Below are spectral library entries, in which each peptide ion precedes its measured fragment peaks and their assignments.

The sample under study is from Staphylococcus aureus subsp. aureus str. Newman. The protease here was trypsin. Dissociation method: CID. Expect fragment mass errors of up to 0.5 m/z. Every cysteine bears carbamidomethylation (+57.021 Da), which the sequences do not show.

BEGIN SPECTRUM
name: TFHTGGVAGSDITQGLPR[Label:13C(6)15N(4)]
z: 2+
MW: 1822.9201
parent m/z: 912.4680
#,M/Z,Intensity,assignment
1,1543.0,184,b16
2,1540.1,64,
3,1438.8,366,y15
4,1435.8,57,
5,1434.7,160,
6,1421.8,60,
7,1420.7,97,
8,1372.9,66,b14
9,1364.7,129,
10,1363.6,229,
11,1347.0,59,
12,1337.8,558,y14
13,1280.8,104,y13
14,1223.7,132,y12
15,1178.5,68,
16,1177.7,178,
17,1125.8,77,y11 M+1
18,1124.7,830,y11
19,1123.8,59,
20,1054.8,57,y10 M+1
21,1053.6,685,y10
22,1052.7,87,
23,1030.6,123,b11
24,1017.7,69,
25,996.7,157,y9
26,903.5,437,prec-H2O^2
27,902.7,355,
28,895.4,89,
29,894.5,534,
30,887.4,59,
31,886.2,126,
32,885.4,110,
33,881.6,100,
34,872.9,87,
35,866.7,60,
36,828.4,112,
37,827.2,289,
38,820.2,61,
39,794.6,258,y7
40,789.1,127,
41,788.4,933,y16^2
42,779.5,999,y16-H2O^2
43,771.5,331,
44,770.6,414,
45,763.7,108,
46,756.5,157,
47,755.5,205,
48,753.5,302,b8-H2O
49,718.0,204,
50,709.5,68,
51,700.4,220,b7
52,682.5,242,b7-H2O
53,681.5,120,y6
54,672.3,75,
55,628.5,70,
56,601.4,65,b6
57,583.4,62,b6-H2O
58,540.3,160,
59,516.4,68,
60,515.3,71,
61,487.3,74,b4
62,452.4,91,y4
63,403.3,156,
64,402.3,174,
END SPECTRUM
P(correct): 0.99